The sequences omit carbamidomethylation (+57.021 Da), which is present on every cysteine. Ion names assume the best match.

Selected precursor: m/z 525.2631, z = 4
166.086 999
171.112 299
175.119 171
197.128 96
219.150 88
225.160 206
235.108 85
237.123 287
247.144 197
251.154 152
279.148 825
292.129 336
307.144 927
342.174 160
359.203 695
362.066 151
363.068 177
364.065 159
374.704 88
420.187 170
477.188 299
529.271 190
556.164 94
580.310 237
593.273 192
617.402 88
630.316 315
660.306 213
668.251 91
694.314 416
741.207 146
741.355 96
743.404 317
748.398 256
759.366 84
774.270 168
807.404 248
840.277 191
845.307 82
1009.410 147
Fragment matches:
* 175.119 = y1
* 342.174 = y3-NH3
* 359.203 = y3
* 420.187 = int YQQ
* 529.271 = y5-CH4SO
* 593.273 = y5
* 660.306 = b6
* 694.314 = y6
* 741.355 = b7-H2O
* 743.404 = y7-CH4SO
* 759.366 = b7
* 807.404 = y7
What it could be:
1) MDQTLAVYQQILTSM(ox)PSR [very likely]
Molecular formula: C89H148N24O30S2; Error: -0.1 ppm; Share of listed intensity explained: 29%; Bonds covered: 7 of 17; Source protein: Leptin (LEP, P41159)

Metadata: The specimen is from Homo sapiens. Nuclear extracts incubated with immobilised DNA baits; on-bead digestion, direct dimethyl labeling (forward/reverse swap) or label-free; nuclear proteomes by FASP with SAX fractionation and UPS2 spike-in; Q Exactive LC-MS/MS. Conditions of this sample: material: peripheral blood mononuclear cell nuclear extract; treatment: none (nuclear proteome); extract: nuclear extract, FASP digest; method: label-free, UPS2 spike-in. The protease here was trypsin. Fragmentation: HCD.